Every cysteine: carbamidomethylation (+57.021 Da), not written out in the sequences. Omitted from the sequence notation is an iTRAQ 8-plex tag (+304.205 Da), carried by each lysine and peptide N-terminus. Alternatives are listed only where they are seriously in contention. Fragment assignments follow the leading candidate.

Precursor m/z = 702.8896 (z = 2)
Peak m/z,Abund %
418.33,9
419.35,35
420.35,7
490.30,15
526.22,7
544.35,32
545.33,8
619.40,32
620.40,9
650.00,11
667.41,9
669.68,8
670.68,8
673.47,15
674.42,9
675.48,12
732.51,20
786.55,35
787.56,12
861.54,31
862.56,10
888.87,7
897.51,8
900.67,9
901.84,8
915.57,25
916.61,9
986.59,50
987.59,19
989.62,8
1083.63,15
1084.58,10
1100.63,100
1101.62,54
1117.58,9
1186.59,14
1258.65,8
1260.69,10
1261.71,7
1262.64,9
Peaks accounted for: b1 419.35, b1 13C 420.35, b2 490.30, y4 544.35, y4 13C 545.33, b3 619.40, b3 13C 620.40, y5 673.47, b4 732.51, y6 786.55, y6 13C 787.56, b5 861.54, b5 13C 862.56, y7-H2O 897.51, y7 915.57, y7 13C 916.61, y8 986.59, y8 13C 987.59, b6 989.62, b7-NH3 1100.63, b7-NH3 13C 1101.62, b7 1117.58
Top hit: NAELEQQLR, confident
PTMs: only the fixed ones
Chemical formula: C52[13C]7H101N18[15N]O20
Monoisotopic mass: 1403.7675 Da
Precursor error: -2.1 ppm
Share of listed intensity explained: 76%
Cleavages seen: 7 of 8
Source protein: Homer protein homolog 3 (Homer3, Q9Z2X5)
Position in protein: 301-309

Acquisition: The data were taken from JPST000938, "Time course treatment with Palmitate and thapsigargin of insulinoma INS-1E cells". Organism of origin: Rattus rattus. Conditions of this sample: material: INS-1E insulinoma cells; strain: INS-1E. Peptides were generated by digestion with trypsin. Acquired on LTQ Orbitrap Velos with CID. The fragment scans are low resolution (about ±0.5 m/z).